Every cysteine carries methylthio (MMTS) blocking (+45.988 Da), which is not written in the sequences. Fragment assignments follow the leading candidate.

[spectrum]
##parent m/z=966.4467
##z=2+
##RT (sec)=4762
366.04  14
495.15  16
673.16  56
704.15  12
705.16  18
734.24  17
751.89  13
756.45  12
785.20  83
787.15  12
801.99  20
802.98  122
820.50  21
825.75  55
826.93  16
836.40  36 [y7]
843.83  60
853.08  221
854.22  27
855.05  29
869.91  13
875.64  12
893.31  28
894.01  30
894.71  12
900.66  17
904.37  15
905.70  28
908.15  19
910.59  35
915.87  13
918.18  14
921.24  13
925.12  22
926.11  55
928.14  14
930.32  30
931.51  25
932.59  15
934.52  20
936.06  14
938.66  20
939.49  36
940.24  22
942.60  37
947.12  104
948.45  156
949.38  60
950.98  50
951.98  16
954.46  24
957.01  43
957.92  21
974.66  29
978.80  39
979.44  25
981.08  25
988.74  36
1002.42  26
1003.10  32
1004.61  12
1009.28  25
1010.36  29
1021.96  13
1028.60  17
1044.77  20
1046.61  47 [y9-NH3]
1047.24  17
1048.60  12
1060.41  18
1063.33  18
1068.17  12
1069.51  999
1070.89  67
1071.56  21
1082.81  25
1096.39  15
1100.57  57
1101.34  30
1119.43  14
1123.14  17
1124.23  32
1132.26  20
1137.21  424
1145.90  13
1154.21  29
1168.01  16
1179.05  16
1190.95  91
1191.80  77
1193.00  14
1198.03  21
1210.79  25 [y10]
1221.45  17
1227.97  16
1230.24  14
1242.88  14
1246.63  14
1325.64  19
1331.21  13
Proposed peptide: QCLSEDFVQYGEQVLK
Chance of being right: 90%
Modified residues: only the fixed ones; Chemical formula: C84H130N20O28S2; Share of listed intensity explained: 2%; Organism: Caenorhabditis elegans; Measured neutral mass: 1930.879 Da

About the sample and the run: The study's record names Caenorhabditis elegans and Homo sapiens. Anti-HA co-immunoprecipitation proteomics to find interaction partners of the membrane fluidity regulators AdipoR2 (HA-tagged, stably expressed in HEK293 cells, with or without palmitic acid) and its C. elegans homolog PAQR-2 (endogenously HA-tagged). Tagged samples were compared with untagged controls in two independent rounds per organism. Sample conditions: material: whole worms; genotype: HA::PAQR-2 (endogenous tag); extract: anti-HA immunoprecipitate; method: Orbitrap Fusion, CID ion trap. The protease used was trypsin. For these spectra the fragmentation method was CID. MS2 resolution: low (0.5 m/z tolerance).